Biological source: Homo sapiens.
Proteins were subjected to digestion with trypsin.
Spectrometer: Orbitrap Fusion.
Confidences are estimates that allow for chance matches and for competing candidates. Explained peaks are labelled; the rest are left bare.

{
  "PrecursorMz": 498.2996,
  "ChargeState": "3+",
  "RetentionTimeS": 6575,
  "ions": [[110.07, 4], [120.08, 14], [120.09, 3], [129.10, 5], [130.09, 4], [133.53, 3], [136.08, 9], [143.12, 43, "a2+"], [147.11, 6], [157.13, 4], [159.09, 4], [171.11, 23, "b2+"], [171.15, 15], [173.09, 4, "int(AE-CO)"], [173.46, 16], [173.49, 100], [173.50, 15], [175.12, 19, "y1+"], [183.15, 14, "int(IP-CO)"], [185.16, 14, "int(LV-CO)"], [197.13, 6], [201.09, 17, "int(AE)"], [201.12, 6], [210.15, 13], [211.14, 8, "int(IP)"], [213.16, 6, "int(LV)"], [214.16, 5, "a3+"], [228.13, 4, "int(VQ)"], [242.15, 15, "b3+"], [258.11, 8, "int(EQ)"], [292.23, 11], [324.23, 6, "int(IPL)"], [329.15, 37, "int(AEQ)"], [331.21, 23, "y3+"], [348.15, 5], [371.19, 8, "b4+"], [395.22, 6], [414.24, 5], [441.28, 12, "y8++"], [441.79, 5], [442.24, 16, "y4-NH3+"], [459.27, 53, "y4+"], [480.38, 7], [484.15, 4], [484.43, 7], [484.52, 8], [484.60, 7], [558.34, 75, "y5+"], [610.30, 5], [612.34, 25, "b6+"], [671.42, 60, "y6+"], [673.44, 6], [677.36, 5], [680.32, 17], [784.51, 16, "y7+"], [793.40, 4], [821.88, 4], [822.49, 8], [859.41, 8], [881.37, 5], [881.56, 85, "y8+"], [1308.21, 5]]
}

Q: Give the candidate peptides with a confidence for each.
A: AVAEQIPLLVQGVR (confidence 99%)

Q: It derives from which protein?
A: Talin-1 (TLN1, Q9Y490), residues 958 to 971.

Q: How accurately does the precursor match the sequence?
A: The theoretical value, m/z 498.2997, yields a relative error of -0.2 ppm.

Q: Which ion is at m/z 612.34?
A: m/z 612.34 is labelled b6+, which refers to the first 6 residues (AVAEQI), charge 1+.

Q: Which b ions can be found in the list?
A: b2, b3, b4 and b6.